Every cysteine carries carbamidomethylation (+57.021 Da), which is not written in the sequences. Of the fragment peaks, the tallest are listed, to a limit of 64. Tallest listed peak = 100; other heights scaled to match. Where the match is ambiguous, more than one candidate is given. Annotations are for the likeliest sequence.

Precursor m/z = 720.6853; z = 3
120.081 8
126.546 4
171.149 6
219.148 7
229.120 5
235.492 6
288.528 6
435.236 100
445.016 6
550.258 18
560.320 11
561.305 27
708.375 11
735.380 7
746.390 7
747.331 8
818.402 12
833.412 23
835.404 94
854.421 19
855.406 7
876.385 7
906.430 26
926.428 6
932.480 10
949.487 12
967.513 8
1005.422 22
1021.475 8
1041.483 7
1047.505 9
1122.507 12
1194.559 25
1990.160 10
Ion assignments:
y3	435.236
y4	550.258
y7	835.404
y8	906.430
y9	1021.475
y10	1122.507
b8	854.421
b9	967.513
b9-H2O	949.487
a2	171.149
int ID	229.120
Best candidate: VVCHGVTTIATDADGIDPYR (90%)
Modifications: only the fixed ones | Chemical formula: C92H146N26O32S | Share of listed intensity explained: 56% | Backbone bonds with an ion: 8 of 19 | Protein match: ethanolamine-phosphate cytidylyltransferase (LOC113501133, A0A7E5WBC5) | Residues: 291-310 | Organism: Trichoplusia ni | Precursor neutral mass: 2159.034 Da

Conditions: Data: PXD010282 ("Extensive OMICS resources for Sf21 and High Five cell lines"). Species in the dataset: Spodoptera frugiperda and Trichoplusia ni. Sample conditions: strain: High Five; material: cells; extract: tryptic peptides, high pH reversed-phase prefractionated; method: MaxQuant Andromeda peak list, HCD FTMS. Proteolysis: trypsin. These are deconvoluted peaks, so an ion of higher charge, the precursor included, can appear at its 1+ m/z.